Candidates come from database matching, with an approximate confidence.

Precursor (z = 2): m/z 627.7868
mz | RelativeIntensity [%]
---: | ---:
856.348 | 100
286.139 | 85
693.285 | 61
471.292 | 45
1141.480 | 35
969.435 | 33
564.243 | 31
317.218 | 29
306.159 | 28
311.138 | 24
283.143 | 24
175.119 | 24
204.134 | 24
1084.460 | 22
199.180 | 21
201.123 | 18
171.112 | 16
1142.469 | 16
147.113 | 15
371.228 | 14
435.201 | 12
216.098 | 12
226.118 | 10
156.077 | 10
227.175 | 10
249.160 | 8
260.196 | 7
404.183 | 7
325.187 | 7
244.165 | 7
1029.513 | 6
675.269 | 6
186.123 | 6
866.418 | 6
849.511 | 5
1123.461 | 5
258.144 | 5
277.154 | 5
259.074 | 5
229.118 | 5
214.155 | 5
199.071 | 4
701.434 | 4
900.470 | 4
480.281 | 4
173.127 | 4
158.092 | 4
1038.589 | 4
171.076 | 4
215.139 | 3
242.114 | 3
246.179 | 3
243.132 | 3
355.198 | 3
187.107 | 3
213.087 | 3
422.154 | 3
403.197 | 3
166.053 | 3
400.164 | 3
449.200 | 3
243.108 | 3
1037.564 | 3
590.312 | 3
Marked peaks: y1 = 175.119 | y2 = 306.159 | y3 = 435.201 | y4 = 564.243 | y5 = 693.285 | y6 = 856.348 | y7 = 969.435 | y8 = 1084.460 | y9 = 1141.480 | b2 = 171.112 | b3 = 286.139 | y1-NH3 = 158.092 | y5-H2O = 675.269 | y9-H2O = 1123.461 | a3 = 258.144 | internal DL-CO = 201.123 | internal DL = 229.118 | internal LY-CO = 249.160 | internal LY = 277.154 | internal YEE = 422.154 | internal GDLY = 449.200
Hits:
- LGDLYEEEMR (0.99)
PTMs: none; Molecular formula: C53H83N13O20S; Calculated monoisotopic mass: 1253.5598 Da; Precursor mass error: -0.6 ppm; Intensity explained: 57%; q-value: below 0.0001; Organism: Homo sapiens; Precursor neutral mass: 1253.559 Da

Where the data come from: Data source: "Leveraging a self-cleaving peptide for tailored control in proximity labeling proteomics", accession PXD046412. Species sampled: Homo sapiens. Conditions of this sample: material: cells; extract: streptavidin pull-down of biotinylated proteins. Protease for the digest: trypsin. Spectrometer: Q Exactive HF. Fragments with a clear isotope pattern were recalculated as singly charged ions.